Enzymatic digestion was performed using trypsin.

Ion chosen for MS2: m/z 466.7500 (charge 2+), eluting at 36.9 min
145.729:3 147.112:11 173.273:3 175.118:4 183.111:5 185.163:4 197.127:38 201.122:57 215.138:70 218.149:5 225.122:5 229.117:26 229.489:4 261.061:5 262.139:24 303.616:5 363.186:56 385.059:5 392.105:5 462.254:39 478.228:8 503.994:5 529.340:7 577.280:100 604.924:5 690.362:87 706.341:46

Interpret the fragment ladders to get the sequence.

Precursor m/z 466.7500, charge 2+, neutral mass 931.485 Da.

y ladder as read from the C-terminus, with water plus a proton (19.018) as the base:
y1 147.112: +128.094 = K
y2 262.139: +115.027 = D
y3 363.186: +101.047 = T
y4 462.254: +99.068 = V
y5 577.280: +115.026 = D
y6 690.362: +113.082 = L/I
Intact peptide (MH+) less the final y ion: 242.13 = a gap that may be E + L/I, or K + N (this step gives no order)

Putting the steps together: [242.13]LDVTDK. This is not a full sequence. L stands for leucine or isoleucine, which have the same mass.

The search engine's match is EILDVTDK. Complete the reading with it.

242.13: EI, 242.127 by calculation
Total: 931.486 Da calculated, 931.485 Da from the precursor.

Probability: 99%
Annotated peaks:
147.112,y1+
183.111,internal-VT-H2O
201.122,internal-VT
215.138,a2+
225.122,b2-H2O+
229.117,internal-LD
262.139,y2+
363.186,y3+
462.254,y4+
577.280,y5+
690.362,y6+